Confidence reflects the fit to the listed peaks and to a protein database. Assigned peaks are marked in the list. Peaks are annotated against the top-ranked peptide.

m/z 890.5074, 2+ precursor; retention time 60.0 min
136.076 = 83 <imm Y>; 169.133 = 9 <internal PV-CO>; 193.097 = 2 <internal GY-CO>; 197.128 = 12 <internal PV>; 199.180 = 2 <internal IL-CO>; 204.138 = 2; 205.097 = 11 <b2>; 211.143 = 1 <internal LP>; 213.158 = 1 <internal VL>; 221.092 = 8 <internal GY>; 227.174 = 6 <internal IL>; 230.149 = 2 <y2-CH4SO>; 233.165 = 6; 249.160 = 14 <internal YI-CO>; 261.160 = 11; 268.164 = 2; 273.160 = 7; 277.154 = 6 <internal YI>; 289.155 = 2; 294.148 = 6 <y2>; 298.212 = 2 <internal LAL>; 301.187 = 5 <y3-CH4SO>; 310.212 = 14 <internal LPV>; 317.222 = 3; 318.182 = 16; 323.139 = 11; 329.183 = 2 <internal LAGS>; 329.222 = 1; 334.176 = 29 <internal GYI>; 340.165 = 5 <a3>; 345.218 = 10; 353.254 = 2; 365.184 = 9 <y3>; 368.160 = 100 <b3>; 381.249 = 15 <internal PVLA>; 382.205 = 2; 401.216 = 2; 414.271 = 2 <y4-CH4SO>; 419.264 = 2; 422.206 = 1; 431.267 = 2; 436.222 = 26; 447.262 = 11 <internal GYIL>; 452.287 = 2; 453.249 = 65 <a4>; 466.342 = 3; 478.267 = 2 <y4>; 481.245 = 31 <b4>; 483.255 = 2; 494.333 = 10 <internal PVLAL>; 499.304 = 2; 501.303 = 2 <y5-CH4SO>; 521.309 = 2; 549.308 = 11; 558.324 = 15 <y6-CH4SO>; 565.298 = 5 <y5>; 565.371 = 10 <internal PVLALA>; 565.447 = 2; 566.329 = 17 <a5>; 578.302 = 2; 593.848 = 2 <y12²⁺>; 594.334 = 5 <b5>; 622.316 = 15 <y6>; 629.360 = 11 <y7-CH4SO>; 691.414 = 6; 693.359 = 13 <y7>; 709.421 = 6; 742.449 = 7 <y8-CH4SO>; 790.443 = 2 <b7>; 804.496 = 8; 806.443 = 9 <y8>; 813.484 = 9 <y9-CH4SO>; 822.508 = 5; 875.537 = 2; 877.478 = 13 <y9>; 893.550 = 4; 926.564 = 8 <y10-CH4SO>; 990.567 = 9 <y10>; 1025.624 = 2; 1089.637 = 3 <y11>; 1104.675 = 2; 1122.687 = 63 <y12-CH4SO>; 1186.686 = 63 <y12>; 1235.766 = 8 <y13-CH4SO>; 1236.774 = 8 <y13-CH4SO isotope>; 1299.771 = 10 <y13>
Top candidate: FGYILPVLALAGSLAM[+15.9949]K
Estimated confidence: 99%
Theoretical neutral mass: 1779.0005 Da; Matched intensity: 82%; Bond coverage: 14 of 16; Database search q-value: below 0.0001; Neutral mass: 1779.000 Da; Order taken from the database: F1-G2, M16-K17

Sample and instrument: Proteins were cut into peptides with trypsin. MS instrument: Q Exactive.